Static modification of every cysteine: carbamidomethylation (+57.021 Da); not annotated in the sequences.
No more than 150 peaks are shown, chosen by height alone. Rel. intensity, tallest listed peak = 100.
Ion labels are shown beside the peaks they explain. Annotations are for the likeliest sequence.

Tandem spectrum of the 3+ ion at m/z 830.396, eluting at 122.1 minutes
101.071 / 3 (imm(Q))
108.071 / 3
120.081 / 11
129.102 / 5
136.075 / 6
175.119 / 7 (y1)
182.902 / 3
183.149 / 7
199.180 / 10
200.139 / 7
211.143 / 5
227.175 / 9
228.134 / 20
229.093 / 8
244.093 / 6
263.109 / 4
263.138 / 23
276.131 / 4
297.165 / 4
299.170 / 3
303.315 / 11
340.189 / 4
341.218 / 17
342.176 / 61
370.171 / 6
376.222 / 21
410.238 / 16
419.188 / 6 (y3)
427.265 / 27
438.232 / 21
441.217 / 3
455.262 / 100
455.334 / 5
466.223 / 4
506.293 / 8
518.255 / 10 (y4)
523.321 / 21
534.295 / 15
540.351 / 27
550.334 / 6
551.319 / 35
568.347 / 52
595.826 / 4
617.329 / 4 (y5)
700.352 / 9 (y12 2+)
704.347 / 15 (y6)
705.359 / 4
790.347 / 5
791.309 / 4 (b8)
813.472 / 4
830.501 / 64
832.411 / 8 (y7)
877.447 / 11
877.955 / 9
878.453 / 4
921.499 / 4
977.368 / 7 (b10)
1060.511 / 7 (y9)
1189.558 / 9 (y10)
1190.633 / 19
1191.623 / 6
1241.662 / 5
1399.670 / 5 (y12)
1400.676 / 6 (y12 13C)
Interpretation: SDSSNSNVGEIPLEDLQSVVEDR
Confidence: good, 90%
Calculated monoisotopic mass: 2488.1565 Da
Explained intensity: 12%
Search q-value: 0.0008
Residues whose order the peaks leave open: S1-V8, G9-E10, P12-L13, D15-L16, E21-D22

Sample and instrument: The digestion used trypsin. Precursor fragmentation: HCD.